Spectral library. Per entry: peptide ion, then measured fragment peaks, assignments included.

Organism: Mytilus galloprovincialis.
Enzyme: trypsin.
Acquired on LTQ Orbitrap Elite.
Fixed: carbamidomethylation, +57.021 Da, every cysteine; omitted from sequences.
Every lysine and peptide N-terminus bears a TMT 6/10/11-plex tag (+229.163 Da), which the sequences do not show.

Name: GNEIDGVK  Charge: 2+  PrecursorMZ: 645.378
110.0712	5	?
120.0805	5	?
136.0753	2	?
143.1174	1	?
175.1184	3	?
176.1066	2	?
176.1591	2	?
186.1528	2	?
188.1592	4	?
218.1501	1	?
222.1566	2	?
230.1699	39	tag ion
244.0917	2	?
251.2470	82	?
253.2541	73	?
255.2609	59	?
257.2548	42	?
259.1960	3	a1
259.2617	27	?
259.2743	100	?
287.1911	4	b1
338.3356	1	?
345.2904	2	?
373.2392	3	a2
376.2750	14	y1
401.2348	5	b2
475.3437	3	y2
501.3145	1	?
502.2820	12	y7^2
530.2770	24	b3
532.3647	24	y3
584.6210	1	?
615.3651	4	a4
643.3599	5	b4
647.3931	11	y4
655.3998	1	?
660.3848	3	?
686.4034	2	?
708.4896	1	?
719.2586	1	?
720.6324	1	?
753.6006	2	?
758.3870	24	b5
760.4742	3	y5
767.4025	2	?
815.4119	13	b6
882.4276	1	?
886.4805	6	a7
914.4783	6	b7
931.5034	2	?
932.4857	2	?
947.4045	2	?
981.8695	2	?
1025.1116	2	?
1060.5779	3	?
1092.7549	2	?
1103.5925	2	?
1115.5934	2	?
1117.6063	2	?
1131.6113	4	?
1132.6166	17	?
1134.6205	11	?
1148.8149	2	?
1217.7585	2	?
Certainty: confident

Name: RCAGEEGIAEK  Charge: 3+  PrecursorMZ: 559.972
102.0552	7	E immonium
110.0710	12	?
120.0809	87	?
133.0429	13	C(cam) immonium
136.0759	12	?
143.1182	8	?
146.0968	5	?
148.0763	4	?
153.0664	4	?
159.0770	6	?
165.1026	17	?
167.0929	29	?
175.1189	13	?
191.1185	8	?
193.0980	4	?
198.0879	7	?
222.1577	3	?
229.1680	4	?
230.1701	38	tag ion
244.0926	4	?
246.1112	4	?
253.2544	62	?
255.2486	33	?
255.2612	100	?
257.2549	23	?
259.2622	20	?
259.2746	86	?
305.0920	5	?
330.2719	4	?
335.1505	4	?
344.2501	5	?
375.2719	4	?
376.2757	27	y1
384.7388	4	?
448.2339	5	?
474.5373	5	?
505.3184	13	y2
529.2767	6	b2-NH3
576.3552	43	y3
586.2401	4	?
600.3126	4	b3-NH3
611.2971	23	?
636.3936	5	?
638.7555	5	?
657.3362	5	b4-NH3
689.4381	4	y4
746.4619	9	y5
748.3312	4	?
786.3781	11	b5-NH3
803.4016	6	b5
805.3773	8	?
806.3904	4	?
887.4271	5	?
906.4307	6	?
910.3534	4	?
932.4483	7	b6
953.5520	4	?
972.4441	9	b7-NH3
989.4670	25	b7
1074.5587	12	?
1145.5872	6	?
1181.8440	4	?
1253.3308	6	?
1626.6553	6	?
Certainty: confident

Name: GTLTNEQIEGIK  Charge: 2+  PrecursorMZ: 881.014
173.1499	2	?
175.1563	2	?
188.1600	3	?
222.1572	3	?
230.1702	50	tag ion
244.0937	3	?
251.2477	90	?
253.2541	81	?
255.2487	47	?
255.2609	80	?
257.2552	38	?
259.1971	4	a1
259.2619	32	?
259.2742	100	?
287.1909	11	b1
305.2021	2	?
360.2438	10	a2
376.2758	20	y1
388.2387	17	b2
457.2990	2	?
473.3264	10	a3
489.3610	5	y2
501.3240	16	b3
546.3820	20	y3
586.2855	2	?
602.3698	13	b4
650.6268	2	?
675.4240	15	y4
688.4169	3	a5
697.4120	2	?
716.4156	17	b5
737.1378	3	?
758.6155	2	?
788.0303	3	?
788.5057	5	y5
817.4611	15	a6
845.4561	20	b6
862.4838	10	?
912.1779	2	?
945.5200	7	a7
956.4914	3	b7-NH3
973.5145	25	b7
1045.6090	3	y7
1086.6023	7	b8
1159.6571	4	y8
1187.6394	3	a9
1215.6434	11	b9
1219.3083	3	?
1243.4888	3	?
1270.6833	3	?
1272.6658	8	b10
1330.3818	3	?
1332.5645	3	?
1443.8047	3	?
1459.5249	3	?
1476.4648	3	?
1522.8513	3	?
1531.8600	4	?
1583.1414	3	?
1586.8699	4	?
1590.8735	4	?
1603.8850	4	?
1606.8939	5	?
1748.9065	3	?
Certainty: confident

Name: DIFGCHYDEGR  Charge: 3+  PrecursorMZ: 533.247
110.0711	100	H immonium
115.0865	5	?
116.0708	6	?
120.0806	41	F immonium
120.4448	4	?
133.0432	20	C(cam) immonium
136.0757	25	Y immonium
143.1178	5	?
158.0926	11	y1-NH3
170.0605	4	?
171.1133	6	?
175.1191	16	y1
215.1143	6	y2-NH3
230.1703	17	tag ion
232.1412	11	y2
233.1290	5	?
244.8243	4	?
252.2291	4	?
253.2543	18	?
257.2551	17	?
259.2619	11	?
259.2742	20	?
261.2686	22	?
273.0909	4	?
273.1343	6	?
279.0978	5	int YD
326.1463	7	?
345.1976	36	b1
361.1829	28	y3
376.2754	18	?
385.0771	4	?
392.8981	5	?
416.1592	4	int HYD
426.3882	4	?
430.2845	15	a2
457.2789	5	?
457.7308	4	?
458.2815	32	b2
475.3442	13	?
475.4690	5	?
476.2101	15	y4
493.6844	5	?
577.3594	5	a3
588.4294	10	?
605.3500	27	b3
636.8171	5	?
639.2729	36	y5
662.3687	33	b4
684.4749	5	?
701.8577	6	?
703.4561	5	?
731.3954	6	?
764.1351	5	?
794.4082	20	?
797.0662	5	?
821.7919	5	?
841.9192	6	?
843.1245	6	?
921.0577	6	?
958.7125	6	?
1136.0416	7	?
1176.2872	7	?
1185.6084	8	?
1263.4966	9	?
Certainty: confident